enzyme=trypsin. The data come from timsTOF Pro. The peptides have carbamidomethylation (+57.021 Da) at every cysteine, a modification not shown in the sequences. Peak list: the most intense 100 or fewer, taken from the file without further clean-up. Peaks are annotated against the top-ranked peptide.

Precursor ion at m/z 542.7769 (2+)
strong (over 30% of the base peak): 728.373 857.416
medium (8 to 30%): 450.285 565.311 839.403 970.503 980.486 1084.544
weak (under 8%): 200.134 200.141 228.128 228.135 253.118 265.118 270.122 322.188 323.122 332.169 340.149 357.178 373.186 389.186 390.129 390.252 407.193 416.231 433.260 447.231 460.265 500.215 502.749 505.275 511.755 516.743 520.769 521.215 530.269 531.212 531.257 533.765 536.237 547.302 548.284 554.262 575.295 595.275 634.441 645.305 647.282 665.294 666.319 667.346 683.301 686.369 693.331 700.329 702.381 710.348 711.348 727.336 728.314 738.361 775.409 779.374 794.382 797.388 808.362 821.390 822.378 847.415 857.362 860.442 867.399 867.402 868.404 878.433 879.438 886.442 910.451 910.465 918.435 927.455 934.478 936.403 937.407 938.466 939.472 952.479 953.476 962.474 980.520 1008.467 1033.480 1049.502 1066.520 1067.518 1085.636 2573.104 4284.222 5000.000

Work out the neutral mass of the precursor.
Subtract 1.00728 from the m/z and multiply the result by 2: 1083.539 Da.

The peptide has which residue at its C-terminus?
Arginine (R)

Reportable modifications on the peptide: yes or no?
Modifications to report: none.

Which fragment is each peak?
{"322.188": "y2 +FR", "450.285": "y3 +K", "565.311": "y4 +D", "728.373": "y5 +Y", "857.416": "y6 +E", "970.503": "y7 +L", "228.135": "b2 +NL", "357.178": "b3 +E", "433.260": "y3-NH3", "547.302": "y4-H2O", "548.284": "y4-NH3", "839.403": "y6-H2O", "953.476": "y7-NH3", "340.149": "b3-NH3", "200.141": "a2", "533.765": "precursor-H2O++", "1084.544": "precursor", "407.193": "int(YDK)", "536.237": "int(EYDK)", "554.262": "int(YDKF)"}

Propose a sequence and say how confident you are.
NLEYDKFR, near certain

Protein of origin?
Serine hydroxymethyltransferase (EDS130_LOCUS27501, A0A815H137, Adineta ricciae), residues 214 to 221; the same sequence is also encoded elsewhere (other genes: 14).